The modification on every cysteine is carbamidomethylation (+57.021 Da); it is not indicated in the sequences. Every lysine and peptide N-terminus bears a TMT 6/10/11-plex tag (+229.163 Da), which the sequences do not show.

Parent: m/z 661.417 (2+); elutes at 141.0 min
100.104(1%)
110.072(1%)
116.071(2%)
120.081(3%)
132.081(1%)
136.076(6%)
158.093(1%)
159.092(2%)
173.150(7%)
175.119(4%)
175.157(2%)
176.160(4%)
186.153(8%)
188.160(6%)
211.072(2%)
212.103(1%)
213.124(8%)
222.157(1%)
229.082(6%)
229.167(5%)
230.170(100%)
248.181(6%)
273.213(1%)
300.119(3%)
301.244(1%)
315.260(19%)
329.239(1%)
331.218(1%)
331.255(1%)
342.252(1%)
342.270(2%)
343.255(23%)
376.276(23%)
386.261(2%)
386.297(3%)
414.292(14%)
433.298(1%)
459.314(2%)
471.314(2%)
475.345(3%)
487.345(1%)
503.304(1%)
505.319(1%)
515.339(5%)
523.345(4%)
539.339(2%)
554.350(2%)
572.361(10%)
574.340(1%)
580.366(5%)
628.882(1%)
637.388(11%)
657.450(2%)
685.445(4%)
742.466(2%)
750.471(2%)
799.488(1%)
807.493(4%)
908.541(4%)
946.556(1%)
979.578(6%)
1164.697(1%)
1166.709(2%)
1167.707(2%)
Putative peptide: IATGIGGFK
Match confidence: 0.99
Modified residues: only the fixed ones | Bond coverage: 8 of 8 | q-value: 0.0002 | Neutral mass: 1320.819 Da
Peak annotations:
| m/z | ion |
|---|---|
| 230.170 | whole tag |
| 376.276 | y1 |
| 343.255 | b1 |
| 315.260 | a1 |
| 414.292 | b2 |
| 637.388 | y4 |
| 572.361 | b4 |
| 979.578 | y8 |
| 515.339 | b3 |
| 580.366 | y3 |
| 523.345 | y2 |
| 908.541 | y7 |
| 685.445 | b5 |
| 807.493 | y6 |
| 120.081 | immonium F |
| 386.297 | a2 |
| 657.450 | a5 |
| 554.350 | b4-H2O |
| 742.466 | b6 |
| 750.471 | y5 |
| 487.345 | a3 |
| 799.488 | b7 |
| 946.556 | b8 |

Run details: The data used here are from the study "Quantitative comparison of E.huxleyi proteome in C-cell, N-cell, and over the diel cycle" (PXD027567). The sample originates from Emiliania huxleyi. Digestion enzyme: trypsin. Fragmentation: HCD; instrument: Q Exactive HF.